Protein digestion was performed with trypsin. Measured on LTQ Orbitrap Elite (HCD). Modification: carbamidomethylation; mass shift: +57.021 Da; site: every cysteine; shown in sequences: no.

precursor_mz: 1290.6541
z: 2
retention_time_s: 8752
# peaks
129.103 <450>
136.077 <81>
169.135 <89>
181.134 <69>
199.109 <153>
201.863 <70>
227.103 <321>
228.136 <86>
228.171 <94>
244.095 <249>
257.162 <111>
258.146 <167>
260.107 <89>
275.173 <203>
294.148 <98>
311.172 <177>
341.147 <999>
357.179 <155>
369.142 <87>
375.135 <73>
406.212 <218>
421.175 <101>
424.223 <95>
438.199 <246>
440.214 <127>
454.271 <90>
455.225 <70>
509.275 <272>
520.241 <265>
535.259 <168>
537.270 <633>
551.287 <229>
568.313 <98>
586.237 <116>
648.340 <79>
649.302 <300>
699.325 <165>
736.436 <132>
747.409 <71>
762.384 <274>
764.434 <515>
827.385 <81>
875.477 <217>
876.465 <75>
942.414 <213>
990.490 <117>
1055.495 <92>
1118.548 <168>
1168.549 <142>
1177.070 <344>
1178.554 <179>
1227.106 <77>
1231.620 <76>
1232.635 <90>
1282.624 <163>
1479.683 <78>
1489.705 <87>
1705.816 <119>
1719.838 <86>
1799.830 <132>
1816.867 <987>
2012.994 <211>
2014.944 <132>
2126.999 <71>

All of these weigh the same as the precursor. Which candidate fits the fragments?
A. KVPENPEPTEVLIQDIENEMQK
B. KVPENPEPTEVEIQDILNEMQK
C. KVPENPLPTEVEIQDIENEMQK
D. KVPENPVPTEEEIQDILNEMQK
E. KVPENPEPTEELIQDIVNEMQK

Selected: D, KVPENPVPTEEEIQDILNEMQK.

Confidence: 0.99
Fragment assignments: [(275.173, "y2"), (406.212, "y3"), (535.259, "y4"), (649.302, "y5"), (762.384, "y6"), (875.477, "y7"), (990.490, "y8"), (1118.548, "y9"), (1231.620, "y10"), (1489.705, "y12"), (1719.838, "y14"), (1816.867, "y15"), (2012.994, "y17"), (2126.999, "y18"), (1177.070, "y20++"), (228.171, "b2"), (454.271, "b4"), (568.313, "b5"), (764.434, "b7"), (1705.816, "b15"), (129.103, "y1-H2O"), (257.162, "y2-H2O"), (258.146, "y2-NH3"), (1799.830, "y15-NH3"), (1055.495, "y18-NH3++"), (1168.549, "y20-NH3++"), (551.287, "b5-NH3"), (648.340, "b6-NH3"), (747.409, "b7-NH3"), (736.436, "a7"), (199.109, "int(PT)"), (227.103, "int(PE)"), (228.136, "int(LN)"), (244.095, "int(EN)"), (260.107, "int(MQ)"), (311.172, "int(NPV)"), (341.147, "int(PEN)"), (357.179, "int(IQD)"), (375.135, "int(NEM)"), (438.199, "int(PENP)"), (440.214, "int(VPEN)"), (537.270, "int(PENPV)"), (586.237, "int(PTEEE)"), (699.325, "int(PTEEEI)")]